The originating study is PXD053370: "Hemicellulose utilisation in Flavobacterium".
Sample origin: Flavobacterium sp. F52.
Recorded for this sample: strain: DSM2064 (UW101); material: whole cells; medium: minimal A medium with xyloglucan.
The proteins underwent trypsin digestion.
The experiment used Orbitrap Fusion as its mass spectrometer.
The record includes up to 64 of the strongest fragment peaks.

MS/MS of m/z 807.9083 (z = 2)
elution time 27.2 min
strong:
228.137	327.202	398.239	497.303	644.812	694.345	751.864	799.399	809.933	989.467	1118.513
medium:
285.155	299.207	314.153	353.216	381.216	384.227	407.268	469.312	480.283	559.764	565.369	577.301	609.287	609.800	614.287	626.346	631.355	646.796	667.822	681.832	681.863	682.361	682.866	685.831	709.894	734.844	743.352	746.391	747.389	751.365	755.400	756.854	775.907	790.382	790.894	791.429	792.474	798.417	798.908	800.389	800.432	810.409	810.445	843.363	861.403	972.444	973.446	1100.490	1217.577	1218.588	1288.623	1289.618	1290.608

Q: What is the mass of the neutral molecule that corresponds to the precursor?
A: 1613.802 Da, obtained as 2 × (m/z − 1.00728).

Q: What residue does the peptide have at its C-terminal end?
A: It is lysine (K).

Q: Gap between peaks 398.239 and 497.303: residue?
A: The step is 99.064; valine (V) has residue mass 99.068 and matches it.

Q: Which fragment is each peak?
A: 407.27 = y3; 631.36 = y5; 746.39 = y6; 861.40 = y7; 989.47 = y8; 1118.51 = y9; 559.76 = y9^2+; 1217.58 = y10; 609.29 = y10^2+; 1288.62 = y11; 644.81 = y11^2+; 694.35 = y12^2+; 751.37 = y13^2+; 228.14 = b2; 327.20 = b3; 398.24 = b4; 497.30 = b5; 626.35 = b6; 734.84 = b13^2+; 972.44 = y8-NH3; 1100.49 = y9-H2O; 685.83 = y12-NH3^2+; 381.22 = b4-NH3; 480.28 = b5-NH3; 299.21 = a3; 469.31 = a5; 798.91 = prec-H2O^2+; 799.40 = prec-NH3^2+; 285.16 = int(NVA); 1218.59 = y10 13C; 1289.62 = y11 13C

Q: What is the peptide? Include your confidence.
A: LNVAVEQDDHSFLK (firm)

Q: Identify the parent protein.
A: tRNA uridine(34) hydroxylase (moeZ_2, A0AAC9D181, Flavobacterium anhuiense), residues 93 to 106 (shared; other genes: 1).

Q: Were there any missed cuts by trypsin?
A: Missed sites: 0.